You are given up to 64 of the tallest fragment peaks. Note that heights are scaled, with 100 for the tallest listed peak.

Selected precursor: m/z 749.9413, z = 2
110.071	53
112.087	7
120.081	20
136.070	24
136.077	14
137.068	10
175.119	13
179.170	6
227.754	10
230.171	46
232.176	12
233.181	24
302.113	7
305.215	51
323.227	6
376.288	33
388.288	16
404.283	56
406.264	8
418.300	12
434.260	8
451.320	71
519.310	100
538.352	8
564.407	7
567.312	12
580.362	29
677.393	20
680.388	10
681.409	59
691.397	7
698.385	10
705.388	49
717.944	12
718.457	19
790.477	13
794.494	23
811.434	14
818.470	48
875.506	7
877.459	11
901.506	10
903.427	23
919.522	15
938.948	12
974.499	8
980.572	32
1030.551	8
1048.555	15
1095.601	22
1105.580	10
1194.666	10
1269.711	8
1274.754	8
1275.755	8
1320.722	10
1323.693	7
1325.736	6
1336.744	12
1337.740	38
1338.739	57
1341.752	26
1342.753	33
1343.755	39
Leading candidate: (tmtpro)-VDWLTEK(tmtpro) (confident)
Mods: a TMTpro tag on the N-terminus and a TMTpro tag on K7
Formula: C57[13C]14H113N11[15N]4O19
Matched intensity: 48%
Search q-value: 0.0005
Measured neutral mass: 1497.868 Da
Order taken from the database: none
Peaks accounted for:
451.320  y1
580.362  y2
681.409  y3
794.494  y4
980.572  y5
1095.601  y6
404.283  b1
519.310  b2
705.388  b3
818.470  b4
919.522  b5
1048.555  b6
901.506  b5-H2O
1030.551  b6-H2O
376.288  a1
677.393  a3
790.477  a4
302.113  int. DW
305.215  intact tag

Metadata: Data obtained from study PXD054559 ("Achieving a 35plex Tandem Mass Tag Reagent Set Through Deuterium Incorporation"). Sampled organism(s): Homo sapiens. Sample details: material: cells. Peptides were produced with trypsin as the protease. Fragmentation was carried out by HCD.